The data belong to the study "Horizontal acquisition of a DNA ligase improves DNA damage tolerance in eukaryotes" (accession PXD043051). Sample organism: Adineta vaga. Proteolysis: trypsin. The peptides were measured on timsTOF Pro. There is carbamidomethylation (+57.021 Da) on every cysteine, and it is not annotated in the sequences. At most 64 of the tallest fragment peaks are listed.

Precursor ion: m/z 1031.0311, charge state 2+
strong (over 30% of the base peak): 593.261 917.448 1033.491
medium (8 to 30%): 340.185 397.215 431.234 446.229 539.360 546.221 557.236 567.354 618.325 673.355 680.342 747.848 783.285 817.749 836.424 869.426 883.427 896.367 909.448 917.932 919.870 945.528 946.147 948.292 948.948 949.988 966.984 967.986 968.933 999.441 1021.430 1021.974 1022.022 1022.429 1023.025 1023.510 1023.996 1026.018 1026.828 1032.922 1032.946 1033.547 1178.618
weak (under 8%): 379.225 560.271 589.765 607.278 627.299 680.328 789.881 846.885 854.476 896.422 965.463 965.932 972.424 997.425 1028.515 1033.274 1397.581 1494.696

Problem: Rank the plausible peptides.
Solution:
- KVPLEGTELEEYLEQQR, almost certain

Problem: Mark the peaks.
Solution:
- 917.448: y(15)(2+)
- 431.234: y(3)
- 836.424: y(6)
- 567.354: b(5)
- 340.185: int(PLE)
- 966.984: y(16)(2+)
- 673.355: y(5)
- 747.848: y(12)(2+)
- 1022.022: parent-H2O(2+)
- 560.271: y(4)
- 627.299: int(PLEGTE)
- 965.463: y(7)
- 854.476: b(8)
- 1494.696: y(12)

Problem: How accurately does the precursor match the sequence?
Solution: Error in ppm: +2.4 (calculated m/z 1031.0286).